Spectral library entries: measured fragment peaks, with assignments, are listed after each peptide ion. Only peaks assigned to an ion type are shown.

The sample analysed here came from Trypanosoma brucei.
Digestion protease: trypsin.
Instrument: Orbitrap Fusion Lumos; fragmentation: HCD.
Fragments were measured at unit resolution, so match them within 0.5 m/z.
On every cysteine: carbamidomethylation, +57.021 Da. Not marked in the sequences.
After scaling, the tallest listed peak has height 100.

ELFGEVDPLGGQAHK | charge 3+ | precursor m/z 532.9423
[215.32,96] (a2)
[225.29,17] (b2-H2O)
[243.27,24] (b2)
[266.29,11] (y2-H2O)
[284.33,20] (y2)
[355.32,15] (y3)
[372.32,12] (b3-H2O)
[404.49,73] (y8++)
[462.00,18] (y9++)
[540.40,14] (y5)
[579.38,10] (y6-H2O)
[597.41,94] (y6)
[598.36,25] (y6 13C)
[710.50,26] (y7)
[711.45,10] (y7 13C)
[807.57,100] (y8)
[808.50,41] (y8 13C)
[922.54,29] (y9)
[923.50,14] (y9 13C)
Match confidence: 0.99

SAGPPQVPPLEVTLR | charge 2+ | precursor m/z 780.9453
[313.21,3] (b4)
[488.38,4] (y4)
[521.29,3] (b6-NH3)
[538.36,5] (b6)
[609.33,8] (a7)
[617.31,3] (y5)
[619.38,4] (b7-H2O)
[625.17,3] (y11++)
[637.44,13] (b7)
[638.39,4] (b7 13C)
[673.66,39] (y12++)
[827.60,5] (y7)
[907.62,4] (y8-NH3)
[924.69,100] (y8)
[925.63,40] (y8 13C)
[1023.70,12] (y9)
[1024.65,5] (y9 13C)
[1151.72,5] (y10)
[1152.70,3] (y10 13C)
[1248.83,26] (y11)
[1249.84,15] (y11 13C)
Match confidence: 0.99